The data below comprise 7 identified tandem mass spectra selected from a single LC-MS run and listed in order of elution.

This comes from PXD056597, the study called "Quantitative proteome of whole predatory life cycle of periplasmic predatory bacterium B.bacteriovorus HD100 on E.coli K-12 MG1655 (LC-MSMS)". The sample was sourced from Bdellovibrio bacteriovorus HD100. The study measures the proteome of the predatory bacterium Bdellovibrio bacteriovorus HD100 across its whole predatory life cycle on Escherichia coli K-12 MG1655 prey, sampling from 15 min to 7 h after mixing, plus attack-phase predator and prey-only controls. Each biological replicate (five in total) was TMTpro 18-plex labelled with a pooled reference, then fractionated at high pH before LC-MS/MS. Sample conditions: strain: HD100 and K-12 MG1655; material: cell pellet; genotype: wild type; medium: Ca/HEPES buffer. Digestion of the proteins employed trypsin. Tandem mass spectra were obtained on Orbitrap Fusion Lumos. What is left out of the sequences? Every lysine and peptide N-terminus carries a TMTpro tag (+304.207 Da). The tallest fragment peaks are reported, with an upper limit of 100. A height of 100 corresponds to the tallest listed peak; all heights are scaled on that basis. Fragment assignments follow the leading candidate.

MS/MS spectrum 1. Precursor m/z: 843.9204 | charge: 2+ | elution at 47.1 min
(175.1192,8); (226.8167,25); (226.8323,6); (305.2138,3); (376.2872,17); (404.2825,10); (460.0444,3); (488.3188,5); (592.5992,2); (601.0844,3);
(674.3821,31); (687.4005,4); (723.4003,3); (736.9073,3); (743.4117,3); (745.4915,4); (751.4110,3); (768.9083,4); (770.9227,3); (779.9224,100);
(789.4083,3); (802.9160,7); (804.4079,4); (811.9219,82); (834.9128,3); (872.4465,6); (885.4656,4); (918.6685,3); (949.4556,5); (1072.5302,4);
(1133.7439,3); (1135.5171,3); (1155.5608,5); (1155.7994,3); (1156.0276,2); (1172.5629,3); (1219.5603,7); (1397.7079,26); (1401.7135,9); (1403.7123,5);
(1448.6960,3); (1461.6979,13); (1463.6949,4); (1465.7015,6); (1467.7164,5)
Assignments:
y1 175.1192
y4 488.3188
y6 674.3821
y7 789.4083
b1 404.2825
y8-CH4SO 872.4465
y10-CH4SO 1072.5302
y11-CH4SO 1219.5603
b4-CH4SO 687.4005
b6-CH4SO 949.4556
a1 376.2872
parent-CH4SO^2 811.9219
parent-H2O^2 834.9128
cleaved tag 305.2138
Sequence: VM[Oxidation]AEM[Oxidation]DGETIVR [0.99]
Calculated monoisotopic mass: 1685.8289 Da | Protein's organism: Bdellovibrio bacteriovorus

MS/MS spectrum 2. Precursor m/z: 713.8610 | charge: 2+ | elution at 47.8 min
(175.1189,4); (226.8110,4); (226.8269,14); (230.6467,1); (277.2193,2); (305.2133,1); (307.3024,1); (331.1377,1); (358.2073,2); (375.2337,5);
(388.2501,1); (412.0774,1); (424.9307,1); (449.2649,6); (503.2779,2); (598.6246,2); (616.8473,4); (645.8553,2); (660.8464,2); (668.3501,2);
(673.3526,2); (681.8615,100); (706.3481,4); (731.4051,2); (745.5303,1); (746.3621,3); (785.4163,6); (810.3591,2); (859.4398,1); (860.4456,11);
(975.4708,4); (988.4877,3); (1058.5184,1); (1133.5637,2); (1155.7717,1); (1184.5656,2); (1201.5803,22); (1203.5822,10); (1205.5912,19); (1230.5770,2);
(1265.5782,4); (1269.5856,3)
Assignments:
y1 175.1189
y3 375.2337
y6 731.4051
y7 860.4456
y8 975.4708
b4 810.3591
y3-NH3 358.2073
b2-CH4SO 503.2779
b4-CH4SO 746.3621
b5-CH4SO 859.4398
b6-CH4SO 988.4877
parent-CH4SO^2 681.8615
cleaved tag 305.2133
Sequence: M[Oxidation]DENLESLR [0.90]
Calculated monoisotopic mass: 1425.7094 Da | Protein's organism: Bdellovibrio bacteriovorus

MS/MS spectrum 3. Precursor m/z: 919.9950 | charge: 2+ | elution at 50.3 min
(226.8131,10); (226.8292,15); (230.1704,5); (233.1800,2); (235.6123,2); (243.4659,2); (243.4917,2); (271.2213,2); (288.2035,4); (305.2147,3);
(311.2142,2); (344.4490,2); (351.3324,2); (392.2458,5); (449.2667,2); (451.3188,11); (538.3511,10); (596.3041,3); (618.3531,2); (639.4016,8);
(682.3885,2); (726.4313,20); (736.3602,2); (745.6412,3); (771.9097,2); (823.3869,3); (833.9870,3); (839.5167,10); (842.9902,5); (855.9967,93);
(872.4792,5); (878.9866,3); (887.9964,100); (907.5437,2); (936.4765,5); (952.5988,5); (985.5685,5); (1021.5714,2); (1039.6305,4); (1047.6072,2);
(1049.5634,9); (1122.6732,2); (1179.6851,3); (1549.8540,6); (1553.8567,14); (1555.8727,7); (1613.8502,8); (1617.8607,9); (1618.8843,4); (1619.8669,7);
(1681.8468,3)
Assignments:
y1 451.3188
y2 538.3511
y3 639.4016
y4 726.4313
y5 839.5167
y6 952.5988
y7 1039.6305
b1 392.2458
b2 449.2667
b3 596.3041
y8-CH4SO 1122.6732
y9-CH4SO 1179.6851
b5-CH4SO 736.3602
b7-CH4SO 936.4765
b8-CH4SO 1049.5634
parent-CH4SO^2 887.9964
cleaved tag 305.2147
Sequence: SGM[Oxidation]GM[Oxidation]SIISTSK [0.99]
Calculated monoisotopic mass: 1837.9775 Da | Protein's organism: Bdellovibrio bacteriovorus

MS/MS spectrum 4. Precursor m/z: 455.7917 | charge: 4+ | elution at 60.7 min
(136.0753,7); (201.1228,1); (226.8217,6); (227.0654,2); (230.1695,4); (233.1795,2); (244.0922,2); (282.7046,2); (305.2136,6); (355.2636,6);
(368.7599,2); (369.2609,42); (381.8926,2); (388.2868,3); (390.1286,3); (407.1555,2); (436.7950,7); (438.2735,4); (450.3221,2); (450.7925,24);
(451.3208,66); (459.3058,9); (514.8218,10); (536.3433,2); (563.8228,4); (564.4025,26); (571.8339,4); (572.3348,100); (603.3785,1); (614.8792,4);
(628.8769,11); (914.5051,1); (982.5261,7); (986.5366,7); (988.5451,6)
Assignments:
y1 451.3208
y2 564.4025
y2^2 282.7046
b1^2 369.2609
b2^2 450.7925
b3^2 514.8218
b4^2 572.3348
b5^2 628.8769
b4-NH3^2 563.8228
QD internal 244.0922
YQD internal 407.1555
imm. Y 136.0753
cleaved tag 305.2136
Sequence: KYQDLIK [0.99]
Calculated monoisotopic mass: 1819.1389 Da | Protein's organism: Bdellovibrio bacteriovorus

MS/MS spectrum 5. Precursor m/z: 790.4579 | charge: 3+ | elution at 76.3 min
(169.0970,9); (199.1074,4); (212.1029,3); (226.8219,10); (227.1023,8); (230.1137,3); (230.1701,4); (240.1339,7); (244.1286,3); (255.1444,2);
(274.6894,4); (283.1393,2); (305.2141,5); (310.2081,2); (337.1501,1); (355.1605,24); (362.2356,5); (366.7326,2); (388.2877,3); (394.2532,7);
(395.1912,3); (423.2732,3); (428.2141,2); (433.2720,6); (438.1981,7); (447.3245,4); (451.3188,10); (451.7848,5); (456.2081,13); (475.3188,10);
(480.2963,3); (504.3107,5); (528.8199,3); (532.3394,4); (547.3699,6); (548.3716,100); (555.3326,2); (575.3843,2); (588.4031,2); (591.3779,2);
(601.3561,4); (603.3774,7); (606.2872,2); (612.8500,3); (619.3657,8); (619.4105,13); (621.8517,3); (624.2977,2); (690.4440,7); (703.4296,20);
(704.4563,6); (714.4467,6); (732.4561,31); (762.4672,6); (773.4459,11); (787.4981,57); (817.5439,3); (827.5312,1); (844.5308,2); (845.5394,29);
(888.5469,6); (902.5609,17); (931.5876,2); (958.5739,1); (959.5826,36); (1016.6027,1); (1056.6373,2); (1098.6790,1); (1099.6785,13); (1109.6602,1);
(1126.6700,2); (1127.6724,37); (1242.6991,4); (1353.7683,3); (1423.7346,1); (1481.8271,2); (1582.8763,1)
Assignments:
y1 451.3188
y2 548.3716
y2^2 274.6894
y3 619.4105
y3^2 310.2081
y4 690.4440
y5 787.4981
y5^2 394.2532
y6 888.5469
y7 1016.6027
y9 1242.6991
y9^2 621.8517
b1 362.2356
b2 475.3188
b3 532.3394
b5 732.4561
b6 845.5394
b7 902.5609
b8 959.5826
b9 1056.6373
b10 1127.6724
b12 1353.7683
b13 1481.8271
b14 1582.8763
y9-H2O^2 612.8500
b4-H2O 601.3561
b5-H2O 714.4467
b6-H2O 827.5312
b10-H2O 1109.6602
a2 447.3245
a5 704.4563
a6 817.5439
a8 931.5876
a10 1099.6785
PA internal 169.0970
TP internal 199.1074
GGP internal 212.1029
PE internal 227.1023
QT internal 230.1137
PAA internal 240.1339
GGPA internal 283.1393
PEQ-H2O internal 337.1501
PEQ internal 355.1605
PAPE internal 395.1912
PEQT internal 456.2081
PAPEQT internal 624.2977
cleaved tag 305.2141
Sequence: GLGSLLGGPAPEQTPAAPK [0.99]
Calculated monoisotopic mass: 2368.3611 Da | Protein's organism: Bdellovibrio bacteriovorus

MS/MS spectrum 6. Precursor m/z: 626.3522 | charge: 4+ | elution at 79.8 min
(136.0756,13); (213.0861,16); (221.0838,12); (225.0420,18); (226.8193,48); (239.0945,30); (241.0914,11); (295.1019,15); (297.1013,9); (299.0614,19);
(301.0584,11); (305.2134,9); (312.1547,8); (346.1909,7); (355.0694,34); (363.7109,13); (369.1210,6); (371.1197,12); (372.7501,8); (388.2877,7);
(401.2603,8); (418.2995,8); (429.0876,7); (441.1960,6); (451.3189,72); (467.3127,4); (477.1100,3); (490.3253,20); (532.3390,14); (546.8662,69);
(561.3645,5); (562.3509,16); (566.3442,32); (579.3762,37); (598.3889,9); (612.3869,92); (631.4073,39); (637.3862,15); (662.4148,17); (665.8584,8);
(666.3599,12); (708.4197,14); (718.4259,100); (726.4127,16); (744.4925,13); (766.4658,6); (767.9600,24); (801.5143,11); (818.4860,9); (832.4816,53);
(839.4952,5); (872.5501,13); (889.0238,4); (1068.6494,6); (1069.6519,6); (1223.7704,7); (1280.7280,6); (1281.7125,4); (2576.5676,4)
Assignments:
y1 451.3189
y2 566.3442
y3 637.3862
y4 708.4197
b3 532.3390
b4 631.4073
b5 744.4925
b6 801.5143
b7 872.5501
imm. Y 136.0756
cleaved tag 305.2134
Sequence: GLGVLGAGTM[Oxidation]GGGIAYVAADK [0.90]
Calculated monoisotopic mass: 2501.3809 Da | Protein's organism: Bdellovibrio bacteriovorus

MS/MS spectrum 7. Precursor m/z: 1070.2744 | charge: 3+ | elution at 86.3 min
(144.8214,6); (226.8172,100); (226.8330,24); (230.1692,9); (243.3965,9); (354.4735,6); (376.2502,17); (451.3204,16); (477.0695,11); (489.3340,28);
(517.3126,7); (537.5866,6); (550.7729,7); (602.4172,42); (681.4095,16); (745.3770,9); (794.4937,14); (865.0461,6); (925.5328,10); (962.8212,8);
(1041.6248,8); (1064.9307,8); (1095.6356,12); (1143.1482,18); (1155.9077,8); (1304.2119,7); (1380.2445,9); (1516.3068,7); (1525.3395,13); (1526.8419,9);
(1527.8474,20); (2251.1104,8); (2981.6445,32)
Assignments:
y1 451.3204
y3 681.4095
y4 794.4937
y5 925.5328
y7 1095.6356
y17^2 1304.2119
b1 376.2502
b2 489.3340
b3 602.4172
b7 1041.6248
Sequence: AILPVNEFSENKYAVMLTEK [0.90]
Calculated monoisotopic mass: 3207.8035 Da | Protein's organism: Bdellovibrio bacteriovorus